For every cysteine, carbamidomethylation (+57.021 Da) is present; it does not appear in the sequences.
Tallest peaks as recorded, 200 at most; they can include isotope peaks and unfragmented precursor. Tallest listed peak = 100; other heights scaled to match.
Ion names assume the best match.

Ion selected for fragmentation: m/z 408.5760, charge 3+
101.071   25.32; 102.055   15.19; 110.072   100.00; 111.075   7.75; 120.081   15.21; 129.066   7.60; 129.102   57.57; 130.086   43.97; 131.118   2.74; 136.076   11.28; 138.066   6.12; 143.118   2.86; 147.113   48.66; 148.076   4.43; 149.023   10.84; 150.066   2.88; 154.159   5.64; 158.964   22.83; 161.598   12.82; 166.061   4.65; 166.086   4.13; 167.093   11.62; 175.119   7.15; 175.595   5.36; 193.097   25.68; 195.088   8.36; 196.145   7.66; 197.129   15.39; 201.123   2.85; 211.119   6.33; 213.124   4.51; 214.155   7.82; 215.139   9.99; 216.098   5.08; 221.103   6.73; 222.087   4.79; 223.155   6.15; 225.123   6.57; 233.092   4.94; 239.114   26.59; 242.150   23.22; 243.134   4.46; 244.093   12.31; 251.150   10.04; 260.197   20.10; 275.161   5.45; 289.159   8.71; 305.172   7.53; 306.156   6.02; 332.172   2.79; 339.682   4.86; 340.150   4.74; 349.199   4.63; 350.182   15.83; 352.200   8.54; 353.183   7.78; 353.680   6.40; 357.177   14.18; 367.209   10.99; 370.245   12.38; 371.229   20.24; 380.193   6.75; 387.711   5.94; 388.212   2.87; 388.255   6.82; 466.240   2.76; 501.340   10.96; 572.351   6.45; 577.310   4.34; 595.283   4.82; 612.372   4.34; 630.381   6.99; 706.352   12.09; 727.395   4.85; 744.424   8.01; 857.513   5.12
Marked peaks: {"147.113": "y1 +K", "260.197": "y2 +I", "388.255": "y3 +Q", "501.340": "y4 +L", "630.381": "y5 +E", "744.424": "y6 +N", "857.513": "y7 +L", "367.209": "b3 +KTH", "129.102": "y1-H2O", "130.086": "y1-NH3", "370.245": "y3-H2O", "371.229": "y3-NH3", "612.372": "y5-H2O", "727.395": "y6-NH3", "213.124": "b2-NH3", "349.199": "b3-H2O", "350.182": "b3-NH3", "175.595": "b3-NH3(2+)", "577.310": "b5-NH3", "289.159": "b5-NH3(2+)", "706.352": "b6-NH3", "211.119": "int(TH-CO)", "214.155": "int(LQ-CO)", "215.139": "int(EL-CO)", "216.098": "int(NE-CO)", "221.103": "int(TH-H2O)", "223.155": "int(HL-CO)", "225.123": "int(EL-H2O)", "239.114": "int(TH)", "242.150": "int(LQ)", "243.134": "int(EL)", "244.093": "int(NE)", "251.150": "int(HL)", "352.200": "int(THL)", "357.177": "int(LNE)", "466.240": "int(THLN)", "101.071": "imm Q", "102.055": "imm E", "110.072": "imm H", "111.075": "imm H M+1"}
Best match: KTHLNELQIK
Certainty: 99%
Lower-ranked matches: nothing close
Chemical formula: C54H94N16O16
Calculated monoisotopic mass: 1222.7034 Da
Mass error: +2.3 ppm
Explained intensity: 69%
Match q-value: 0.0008
Neutral mass: 1222.706 Da
Peptide ends: one end was not made by the enzyme
Order not shown by the fragments: K1-H3

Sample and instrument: Sample organism: Rattus norvegicus. Experimental condition: method: nanoLC-MS/MS, data-dependent acquisition, label-free. Protein cleavage by trypsin.